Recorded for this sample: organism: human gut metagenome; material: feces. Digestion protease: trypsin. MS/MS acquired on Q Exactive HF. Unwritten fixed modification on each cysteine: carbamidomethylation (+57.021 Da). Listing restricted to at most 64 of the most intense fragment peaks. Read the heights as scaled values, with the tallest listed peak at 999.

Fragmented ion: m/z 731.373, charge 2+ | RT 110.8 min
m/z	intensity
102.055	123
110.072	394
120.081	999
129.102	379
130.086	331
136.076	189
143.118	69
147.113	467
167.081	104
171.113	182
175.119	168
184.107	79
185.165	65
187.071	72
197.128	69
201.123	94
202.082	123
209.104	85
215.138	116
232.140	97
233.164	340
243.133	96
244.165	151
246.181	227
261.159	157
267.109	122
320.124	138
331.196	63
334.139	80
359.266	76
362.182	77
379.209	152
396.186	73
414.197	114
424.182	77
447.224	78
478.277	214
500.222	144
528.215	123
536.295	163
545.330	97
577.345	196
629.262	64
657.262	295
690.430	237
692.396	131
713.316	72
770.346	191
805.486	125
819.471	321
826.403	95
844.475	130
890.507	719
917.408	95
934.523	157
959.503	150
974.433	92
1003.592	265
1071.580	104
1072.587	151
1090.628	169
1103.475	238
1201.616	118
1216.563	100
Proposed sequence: GDFAHEIFGELVK 99%
Cleavages seen: 10 of 12
Assigned peaks: 147.113 y1 | 246.181 y2 | 359.266 y3 | 545.330 y5 | 692.396 y6 | 805.486 y7 | 934.523 y8 | 1071.580 y9 | 536.295 y9^2+ | 320.124 b3 | 528.215 b5 | 657.262 b6 | 770.346 b7 | 917.408 b8 | 974.433 b9 | 1103.475 b10 | 1216.563 b11 | 129.102 y1-H2O | 130.086 y1-NH3 | 500.222 a5 | 187.071 int. GE | 209.104 int. AH | 215.138 int. EI-CO | 233.164 int. IF-CO | 243.133 int. EI | 261.159 int. IF | 267.109 int. HE | 334.139 int. DFA | 447.224 int. EIFG | 102.055 imm E | 110.072 imm H | 120.081 imm F
Further peaks fit a co-eluting peptide: LGSNSLAELVVFGR (2+, m/z 731.41): 171.113 b2 | 175.119 y1 | 232.140 y2 | 379.209 y3 | 478.277 y4 | 577.345 y5 | 690.430 y6 | 819.471 y7 | 890.507 y8 | 1003.592 y9 | 1090.628 y10